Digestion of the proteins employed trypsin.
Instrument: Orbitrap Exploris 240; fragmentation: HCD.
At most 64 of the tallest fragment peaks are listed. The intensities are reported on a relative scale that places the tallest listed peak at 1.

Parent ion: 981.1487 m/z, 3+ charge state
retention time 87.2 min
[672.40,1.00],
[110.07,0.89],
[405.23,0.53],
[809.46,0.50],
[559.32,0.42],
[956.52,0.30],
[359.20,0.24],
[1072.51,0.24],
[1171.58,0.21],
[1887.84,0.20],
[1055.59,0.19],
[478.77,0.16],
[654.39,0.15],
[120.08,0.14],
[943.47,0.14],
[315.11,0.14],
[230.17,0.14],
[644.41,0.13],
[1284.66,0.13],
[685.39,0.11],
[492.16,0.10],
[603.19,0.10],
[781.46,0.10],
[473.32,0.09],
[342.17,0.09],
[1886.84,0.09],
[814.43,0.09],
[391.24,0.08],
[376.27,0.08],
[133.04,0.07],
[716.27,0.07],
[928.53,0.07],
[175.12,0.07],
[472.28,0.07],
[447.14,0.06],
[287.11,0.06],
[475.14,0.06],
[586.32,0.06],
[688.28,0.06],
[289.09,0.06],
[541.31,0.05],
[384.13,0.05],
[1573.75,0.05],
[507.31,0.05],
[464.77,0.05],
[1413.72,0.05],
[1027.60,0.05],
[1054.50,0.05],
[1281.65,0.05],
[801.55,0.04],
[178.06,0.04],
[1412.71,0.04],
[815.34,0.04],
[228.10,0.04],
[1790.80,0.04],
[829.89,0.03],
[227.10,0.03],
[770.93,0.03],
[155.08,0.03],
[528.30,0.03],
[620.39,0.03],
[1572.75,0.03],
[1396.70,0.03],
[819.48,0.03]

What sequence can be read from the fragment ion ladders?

The 3+ precursor at m/z 981.1487 corresponds to a neutral mass of 2940.424 Da.

y ladder, read from the C-terminal end, beginning with water plus a proton (19.018):
y1 175.12: +156.10 = R
y3 359.20: +184.08 = tentatively P + S, order unknown
y4 472.28: +113.08 = L/I
y5 586.32: +114.04 = N
y6 685.39: +99.07 = V
y7 814.43: +129.04 = E
y8 943.47: +129.04 = E
y9 1072.51: +129.04 = E
y10 1171.58: +99.07 = V
y11 1284.66: +113.08 = L/I
y12 1412.71: +128.05 = Q
y13 1572.75: +160.04 = C(+57.02)
y(n) 1886.84: +314.09 = a stretch of undetermined residues
Taking the last y ion from MH+ leaves 1054.59 = a stretch of undetermined residues

Start at 1.007 (a proton) and follow the b series from the N-terminus:
b(n) 559.32: +558.31 = a stretch of undetermined residues
b(n) 672.40: +113.08 = L/I
b(n) 809.46: +137.06 = H
b(n) 956.52: +147.06 = F
b(n) 1055.59: +99.07 = V

The steps fix [558.31 Da]LHFV[314.09 Da]C(+57.02)QLVEEEVNL[184.08 Da]R, where a mass stands for residues that they leave open. L stands for leucine or isoleucine, which have the same mass.

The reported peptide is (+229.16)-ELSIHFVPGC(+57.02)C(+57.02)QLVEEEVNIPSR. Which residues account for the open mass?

558.31 = (+229.16)-ELS (calculated 558.322)
314.09 = PGC(+57.02) (calculated 314.105)
184.08 = PS (calculated 184.085)
Peptide mass: 2940.468 Da (calculated).

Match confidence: 99%
What each peak is:
- 672.40: b4
- 110.07: imm(H)
- 405.23: b5^2+
- 809.46: b5
- 559.32: b3
- 956.52: b6
- 359.20: y3
- 1072.51: y9
- 1171.58: y10
- 1055.59: b7
- 478.77: b6^2+
- 654.39: b4-H2O
- 120.08: imm(F)
- 943.47: y8
- 315.11: internal-PGC(+57.02)
- 230.17: intact tag
- 644.41: a4
- 1284.66: y11
- 685.39: y6
- 603.19: internal-PGC(+57.02)C(+57.02)Q
- 781.46: a5
- 342.17: y3-NH3
- 1886.84: y16
- 814.43: y7
- 133.04: imm(C(cam))
- 716.27: internal-PGC(+57.02)C(+57.02)QL
- 928.53: a6
- 175.12: y1
- 472.28: y4
- 475.14: internal-PGC(+57.02)C(+57.02)
- 586.32: y5
- 289.09: internal-C(+57.02)Q
- 541.31: b3-H2O
- 1573.75: y13 13C
- 1413.72: y12 13C
- 1027.60: a7
- 1054.50: y9-H2O
- 1412.71: y12
- 155.08: internal-PG
- 528.30: b7^2+
- 1572.75: y13